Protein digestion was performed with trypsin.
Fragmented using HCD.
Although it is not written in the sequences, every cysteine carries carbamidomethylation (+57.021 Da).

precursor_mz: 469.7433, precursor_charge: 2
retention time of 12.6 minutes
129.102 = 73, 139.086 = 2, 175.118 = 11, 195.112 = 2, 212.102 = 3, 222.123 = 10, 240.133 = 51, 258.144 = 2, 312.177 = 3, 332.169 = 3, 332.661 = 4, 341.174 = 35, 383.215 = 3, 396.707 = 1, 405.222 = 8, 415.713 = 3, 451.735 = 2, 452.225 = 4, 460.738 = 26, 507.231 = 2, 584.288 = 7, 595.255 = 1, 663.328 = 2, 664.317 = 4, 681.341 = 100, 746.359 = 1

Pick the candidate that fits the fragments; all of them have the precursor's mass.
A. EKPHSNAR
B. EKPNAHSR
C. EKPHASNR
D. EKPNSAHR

The answer is D. Totals of matched b and y ions: 6 for A, 6 for B, 6 for C and 8 for D.

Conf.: 99%
Assigned peaks: 681.341 -> y6, 240.133 -> b2-H2O, 341.174 -> y6++, 460.738 -> prec-H2O++, 175.118 -> y1, 405.222 -> y7++, 584.288 -> y5, 332.661 -> y6-NH3++, 664.317 -> y6-NH3, 212.102 -> int(PN), 312.177 -> y2, 332.169 -> y6-H2O++, 383.215 -> y3, 258.144 -> b2, 663.328 -> y6-H2O, 507.231 -> int(PNSAH), 746.359 -> b7-H2O, 396.707 -> y7-NH3++